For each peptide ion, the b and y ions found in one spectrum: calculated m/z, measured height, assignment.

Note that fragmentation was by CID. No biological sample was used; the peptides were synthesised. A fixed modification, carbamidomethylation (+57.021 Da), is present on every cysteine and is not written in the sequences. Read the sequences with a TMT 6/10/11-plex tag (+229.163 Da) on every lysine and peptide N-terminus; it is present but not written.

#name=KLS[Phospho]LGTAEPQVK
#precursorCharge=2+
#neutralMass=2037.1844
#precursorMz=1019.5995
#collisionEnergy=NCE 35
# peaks
[376.276,200] (y1)
[475.344,80] (y2)
[586.348,30] (y9++)
[587.428,170] (b1)
[603.403,30] (y3)
[605.354,20] (b7++)
[669.875,20] (b8++)
[700.512,1000] (b2)
[718.402,20] (b9++)
[782.431,60] (b10++)
[829.498,130] (y5)
[831.965,590] (b11++)
[867.510,30] (b3)
[900.535,140] (y6)
[980.595,100] (b4)
[1001.583,510] (y7)
[1037.616,30] (b5)
[1058.604,140] (y8)
[1138.664,20] (b6)
[1171.688,190] (y9)
[1209.701,30] (b7)
[1338.743,360] (b8)
[1451.771,40] (y11)
[1563.855,20] (b10)
[1662.923,70] (b11)
$$$$

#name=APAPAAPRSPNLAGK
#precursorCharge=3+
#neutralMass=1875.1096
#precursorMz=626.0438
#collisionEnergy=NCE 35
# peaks
[301.207,130] (b1)
[376.276,10] (y1)
[433.297,50] (y2)
[469.297,40] (b3)
[481.293,60] (b8++)
[504.334,50] (y3)
[524.809,30] (b9++)
[584.854,40] (y9++)
[617.418,20] (y4)
[637.387,20] (b5)
[704.417,160] (y12++)
[708.424,70] (b6)
[722.417,20] (b13++)
[731.461,10] (y5)
[739.936,30] (y13++)
[788.462,1000] (y14++)
[828.514,60] (y6)
[915.546,30] (y7)
$$$$

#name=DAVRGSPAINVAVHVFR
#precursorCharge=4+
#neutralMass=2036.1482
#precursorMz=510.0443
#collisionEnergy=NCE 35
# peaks
[175.119,30] (y1)
[279.661,150] (y4++)
[322.187,60] (y2)
[329.195,70] (y5++)
[336.206,20] (b4++)
[345.197,30] (b1)
[364.716,60] (b5++)
[408.232,30] (b6++)
[414.248,30] (y7++)
[416.234,10] (b2)
[421.256,140] (y3)
[437.251,100] (y12+++)
[456.759,20] (b7++)
[471.269,40] (y8++)
[492.277,450] (b8++)
[515.303,10] (b3)
[527.811,10] (y9++)
[539.641,120] (b14+++)
[541.314,20] (y15+++)
[548.819,270] (b9++)
[558.315,370] (y4)
[563.330,30] (y10++)
[564.993,70] (y16+++)
[572.663,60] (b15+++)
[605.841,1000] (b10++)
[611.856,40] (y11++)
[621.686,70] (b16+++)
[655.372,380] (y12++)
[657.383,260] (y5)
[671.404,10] (b4)
[683.883,20] (y13++)
[690.893,510] (b12++)
[728.420,200] (y6)
[740.428,250] (b13++)
[827.489,30] (y7)
[941.532,10] (y8)
$$$$

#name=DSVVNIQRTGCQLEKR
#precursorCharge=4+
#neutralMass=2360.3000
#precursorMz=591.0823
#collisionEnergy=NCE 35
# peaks
[175.119,32] (y1)
[266.692,452] (y2++)
[345.197,129] (b1)
[387.755,32] (y4++)
[432.229,129] (b2)
[502.279,32] (y10+++)
[531.298,452] (b3)
[532.377,194] (y2)
[539.973,65] (y11+++)
[560.311,194] (y7++)
[571.330,161] (b8++)
[577.988,32] (y12+++)
[610.835,484] (y8++)
[630.366,226] (b4)
[644.033,161] (y14+++)
[650.365,65] (b10++)
[661.419,32] (y3)
[673.044,839] (y15+++)
[688.885,32] (y9++)
[730.380,1000] (b11++)
[744.409,871] (b5)
[794.409,290] (b12++)
[809.456,32] (y11++)
[850.951,97] (b13++)
[857.493,161] (b6)
[866.478,65] (y12++)
[916.012,645] (y13++)
$$$$

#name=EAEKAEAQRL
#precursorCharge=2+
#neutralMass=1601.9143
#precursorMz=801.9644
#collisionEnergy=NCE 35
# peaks
[288.203,30] (y2)
[359.213,90] (b1)
[416.262,30] (y3)
[430.250,120] (b2)
[487.299,220] (y4)
[494.297,70] (b5++)
[522.822,170] (y7++)
[558.819,60] (b6++)
[559.292,140] (b3)
[587.343,90] (y8++)
[616.341,50] (y5)
[622.862,410] (y9++)
[658.367,80] (b8++)
[687.378,150] (y6)
[736.417,1000] (b9++)
[916.550,70] (b4)
[987.588,60] (b5)
[1044.636,110] (y7)
[1116.630,310] (b6)
[1173.679,20] (y8)
[1187.667,20] (b7)
[1244.716,70] (y9)
[1315.726,40] (b8)
$$$$

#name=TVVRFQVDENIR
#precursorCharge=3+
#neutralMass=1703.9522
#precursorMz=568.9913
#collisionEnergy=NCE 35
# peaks
[175.119,53] (y1)
[288.203,21] (y2)
[331.218,32] (b1)
[343.232,117] (b4++)
[402.246,117] (y3)
[416.766,11] (b5++)
[430.286,96] (b2)
[480.795,64] (b6++)
[529.355,106] (b3)
[530.329,96] (b7++)
[531.289,458] (y4)
[587.843,1000] (b8++)
[588.810,85] (y9++)
[638.344,181] (y10++)
[646.315,170] (y5)
[652.364,287] (b9++)
[687.878,85] (y11++)
[709.385,958] (b10++)
[745.384,149] (y6)
[765.927,287] (b11++)
[873.442,43] (y7)
[1020.511,64] (y8)
[1417.764,11] (b10)
$$$$

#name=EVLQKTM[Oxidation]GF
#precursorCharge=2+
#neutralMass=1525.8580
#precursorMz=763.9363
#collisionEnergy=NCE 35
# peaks
[359.213,545] (b1)
[370.143,45] (y3)
[414.728,45] (y5++)
[458.281,545] (b2)
[471.191,45] (y4)
[528.845,773] (b5++)
[571.365,545] (b3)
[579.368,1000] (b6++)
[652.886,909] (b7++)
[681.397,591] (b8++)
[699.424,409] (b4)
[828.449,227] (y5)
[956.507,318] (y6)
[1056.682,136] (b5)
[1069.591,364] (y7)
[1157.729,91] (b6)
[1168.660,318] (y8)
[1304.765,91] (b7)
$$$$

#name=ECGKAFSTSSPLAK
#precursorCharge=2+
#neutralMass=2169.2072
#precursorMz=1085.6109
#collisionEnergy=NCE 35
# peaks
[359.213,50] (b1)
[376.276,510] (y1)
[447.313,320] (y2)
[519.243,20] (b2)
[560.397,40] (y3)
[576.265,10] (b3)
[619.353,20] (y10++)
[657.450,1000] (y4)
[670.358,30] (b8++)
[713.874,320] (b9++)
[744.482,310] (y5)
[757.390,250] (b10++)
[797.982,170] (y11++)
[826.493,90] (y12++)
[831.514,200] (y6)
[862.458,380] (b12++)
[897.977,430] (b13++)
[906.508,980] (y13++)
[932.561,290] (y7)
[933.523,500] (b4)
[1004.560,390] (b5)
[1019.593,670] (y8)
[1151.628,440] (b6)
[1166.662,350] (y9)
[1237.699,470] (y10)
[1238.660,520] (b7)
[1339.708,140] (b8)
[1426.740,190] (b9)
[1513.772,390] (b10)
[1594.957,30] (y11)
[1651.978,100] (y12)
[1723.909,320] (b12)
[1794.946,560] (b13)
[1812.009,170] (y13)
$$$$

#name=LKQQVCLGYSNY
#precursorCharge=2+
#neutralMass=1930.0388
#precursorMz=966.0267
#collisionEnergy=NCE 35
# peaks
[343.254,30] (b1)
[546.219,20] (y4)
[603.241,10] (y5)
[608.368,270] (b6++)
[664.910,220] (b7++)
[693.421,560] (b8++)
[700.512,80] (b2)
[716.325,30] (y6)
[774.952,540] (b9++)
[794.903,20] (y11++)
[818.468,370] (b10++)
[828.571,90] (b3)
[875.490,1000] (b11++)
[876.356,310] (y7)
[956.629,170] (b4)
[1055.698,200] (b5)
[1215.728,100] (b6)
[1231.541,10] (y10)
[1328.812,70] (b7)
[1385.834,50] (b8)
[1548.897,20] (b9)
[1588.799,40] (y11)
$$$$

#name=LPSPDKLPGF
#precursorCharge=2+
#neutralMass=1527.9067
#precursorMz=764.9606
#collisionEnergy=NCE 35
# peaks
[320.160,30] (y3)
[343.254,330] (b1)
[501.795,70] (y7++)
[527.339,50] (b3)
[545.311,20] (y8++)
[548.842,140] (b6++)
[593.837,70] (y9++)
[605.384,420] (b7++)
[624.392,110] (b4)
[653.910,30] (b8++)
[682.421,1000] (b9++)
[739.419,220] (b5)
[790.502,220] (y5)
[1002.582,100] (y7)
[1089.614,20] (y8)
[1096.677,20] (b6)
[1186.667,560] (y9)
[1209.761,40] (b7)
$$$$

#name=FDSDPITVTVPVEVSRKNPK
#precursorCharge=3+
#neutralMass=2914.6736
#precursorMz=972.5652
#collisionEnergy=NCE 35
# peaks
[376.276,70] (y1)
[377.239,30] (b1)
[473.328,80] (y2)
[492.266,110] (b2)
[579.298,30] (b3)
[587.371,30] (y3)
[594.385,20] (y6++)
[643.919,20] (y7++)
[694.325,530] (b4)
[708.440,10] (y8++)
[757.975,20] (y9++)
[791.377,20] (b5)
[806.501,180] (y10++)
[856.035,30] (y11++)
[904.461,70] (b6)
[906.559,100] (y12++)
[944.629,180] (y4)
[956.093,50] (y13++)
[986.533,20] (b16++)
[1005.509,20] (b7)
[1006.617,60] (y14++)
[1063.159,10] (y15++)
[1100.730,20] (y5)
[1104.578,30] (b8)
[1111.685,1000] (y16++)
[1165.162,20] (b17++)
[1169.199,30] (y17++)
[1187.762,40] (y6)
[1205.625,30] (b9)
[1212.715,110] (y18++)
[1222.183,80] (b18++)
[1270.228,60] (y19++)
[1270.710,80] (b19++)
[1286.831,50] (y7)
[1304.694,20] (b10)
[1415.873,20] (y8)
[1611.995,110] (y10)
[1812.111,10] (y12)
$$$$

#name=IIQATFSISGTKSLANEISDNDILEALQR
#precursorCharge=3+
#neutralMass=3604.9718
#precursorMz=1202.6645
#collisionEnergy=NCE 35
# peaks
[343.254,40] (b1)
[416.262,40] (y3)
[456.338,130] (b2)
[487.299,180] (y4)
[584.397,150] (b3)
[593.807,10] (y10++)
[616.341,40] (y5)
[655.434,150] (b4)
[729.425,100] (y6)
[756.482,150] (b5)
[758.386,20] (y13++)
[815.408,20] (y14++)
[842.509,490] (y7)
[853.516,170] (b12++)
[897.032,150] (b13++)
[903.550,130] (b6)
[950.984,40] (y17++)
[953.574,190] (b14++)
[957.536,60] (y8)
[989.093,320] (b15++)
[990.582,200] (b7)
[1046.114,350] (b16++)
[1071.579,820] (y9)
[1103.666,140] (b8)
[1110.636,570] (b17++)
[1129.613,170] (y18++)
[1167.178,690] (b18++)
[1186.606,110] (y10)
[1190.698,160] (b9)
[1208.648,80] (y20++)
[1210.694,50] (b19++)
[1247.720,40] (b10)
[1252.164,240] (y21++)
[1268.207,1000] (b20++)
[1273.638,380] (y11)
[1308.706,210] (y22++)
[1325.229,40] (b21++)
[1348.767,70] (b11)
[1352.222,190] (y23++)
[1382.742,390] (b22++)
[1386.722,270] (y12)
[1425.756,300] (y24++)
[1439.284,210] (b23++)
[1476.280,170] (y25++)
[1495.826,190] (b24++)
[1511.798,350] (y26++)
[1515.765,130] (y13)
[1560.347,190] (b25++)
[1575.828,270] (y27++)
[1595.866,150] (b26++)
[1629.808,230] (y14)
[1632.370,800] (y28++)
[1652.408,120] (b27++)
[1700.845,200] (y15)
[1706.025,40] (b12)
[1716.437,330] (b28++)
[1793.057,20] (b13)
[1813.929,70] (y16)
[1900.961,100] (y17)
[1906.141,20] (b14)
[1977.178,20] (b15)
$$$$

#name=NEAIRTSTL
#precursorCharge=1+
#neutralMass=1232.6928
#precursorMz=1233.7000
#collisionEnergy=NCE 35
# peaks
[344.213,30] (b1)
[473.256,350] (b2)
[544.293,570] (b3)
[577.330,100] (y5)
[657.377,580] (b4)
[690.414,70] (y6)
[761.452,1000] (y7)
[813.478,520] (b5)
[890.494,140] (y8)
[914.526,100] (b6)
[1001.558,120] (b7)
[1102.605,400] (b8)
$$$$

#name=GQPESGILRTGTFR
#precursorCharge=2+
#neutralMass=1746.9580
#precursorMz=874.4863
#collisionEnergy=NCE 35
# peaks
[287.192,178] (b1)
[322.187,44] (y2)
[415.250,733] (b2)
[423.235,22] (y3)
[480.257,156] (y4)
[510.801,44] (y9++)
[512.303,44] (b3)
[554.317,111] (y10++)
[581.304,311] (y5)
[584.338,111] (b9++)
[618.838,22] (y11++)
[634.862,67] (b10++)
[641.346,1000] (b4)
[663.372,89] (b11++)
[667.365,289] (y12++)
[713.896,178] (b12++)
[728.378,156] (b5)
[731.394,89] (y13++)
[737.405,67] (y6)
[785.399,178] (b6)
[787.430,889] (b13++)
[850.489,178] (y7)
[898.483,244] (b7)
[963.573,22] (y8)
[1011.567,222] (b8)
[1020.595,44] (y9)
[1107.627,600] (y10)
[1167.668,200] (b9)
[1268.716,44] (b10)
[1325.737,44] (b11)
[1333.722,178] (y12)
[1426.785,22] (b12)
[1573.854,289] (b13)
$$$$